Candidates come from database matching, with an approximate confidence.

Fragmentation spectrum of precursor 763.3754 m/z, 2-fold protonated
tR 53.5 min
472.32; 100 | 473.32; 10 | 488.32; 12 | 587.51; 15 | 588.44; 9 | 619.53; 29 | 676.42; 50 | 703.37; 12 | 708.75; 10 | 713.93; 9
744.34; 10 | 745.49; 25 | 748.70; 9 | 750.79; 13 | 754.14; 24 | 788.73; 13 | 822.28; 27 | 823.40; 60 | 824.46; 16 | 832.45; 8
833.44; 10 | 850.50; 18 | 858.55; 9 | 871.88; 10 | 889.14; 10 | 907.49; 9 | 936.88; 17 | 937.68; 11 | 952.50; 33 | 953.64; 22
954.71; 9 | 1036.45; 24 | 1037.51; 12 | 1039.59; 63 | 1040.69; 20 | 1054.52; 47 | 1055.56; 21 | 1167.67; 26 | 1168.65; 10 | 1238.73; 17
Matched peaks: y4 (472.32), y5 +F (619.53), y6 +G (676.42), y7 +F (823.40), y8 +E (952.50), y9 +S (1039.59), y10 +Q (1167.67), y11 +A (1238.73), b7 (703.37), b8 +F (850.50), b9 +G (907.49), b10 +F (1054.52), b8-H2O (832.45), b8-NH3 (833.44), b10-H2O (1036.45), y4 M+1 (473.32), y7 M+1 (824.46), y8 M+1 (953.64), y9 M+1 (1040.69), b10 M+1 (1055.56), y10 M+1 (1168.65)
Assignment: MGVAQSEFGFPVTR, probability 0.99
Modified residues: none
Calculated monoisotopic mass: 1524.7395 Da
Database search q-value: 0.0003
Residues whose order the peaks leave open: M1-V3, P11-R14

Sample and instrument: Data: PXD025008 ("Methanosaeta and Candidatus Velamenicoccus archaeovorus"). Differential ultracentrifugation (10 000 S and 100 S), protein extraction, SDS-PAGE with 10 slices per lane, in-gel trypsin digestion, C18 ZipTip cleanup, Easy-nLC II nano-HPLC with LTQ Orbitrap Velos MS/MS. Sample conditions: run type: fraction series; organism: Methanosaeta and Candidatus Velamenicoccus archaeovorus (enrichment culture); material: cells; medium: methanogenic medium with limonene as carbon source; extract: 10 000 S pellet (10kS cells); fraction: gel slice 10. The peptides result from digestion with trypsin. Run on LTQ Orbitrap Velos, fragmented with CID. The fragment scans are low resolution (about ±0.5 m/z).